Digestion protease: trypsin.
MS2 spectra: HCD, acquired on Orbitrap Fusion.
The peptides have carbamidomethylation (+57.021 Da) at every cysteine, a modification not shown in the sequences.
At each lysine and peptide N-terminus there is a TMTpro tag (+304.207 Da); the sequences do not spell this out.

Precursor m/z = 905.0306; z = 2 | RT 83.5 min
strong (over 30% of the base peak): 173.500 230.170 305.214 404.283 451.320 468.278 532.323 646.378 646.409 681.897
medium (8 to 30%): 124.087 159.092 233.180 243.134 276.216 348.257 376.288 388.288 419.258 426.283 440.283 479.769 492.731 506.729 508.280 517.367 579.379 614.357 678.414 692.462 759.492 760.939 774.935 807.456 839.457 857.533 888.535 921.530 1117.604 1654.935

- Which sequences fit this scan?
  1) VLELENDLQK - confident

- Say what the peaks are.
  451.320 y1, 579.379 y2, 692.462 y3, 921.530 y5, 404.283 b1, 517.367 b2, 646.409 b3, 759.492 b4, 888.535 b5, 1117.604 b7, 376.288 a1, 305.214 tag ion

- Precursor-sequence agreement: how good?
  theoretical_mz=905.0343; error=-4.1 ppm.

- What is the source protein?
  Huntingtin interacting protein 1 (Hip1, A0ABK0LGQ7), residues 999 to 1008; the same sequence is also encoded elsewhere (other genes: 1).

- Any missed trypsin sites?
  Count: 0.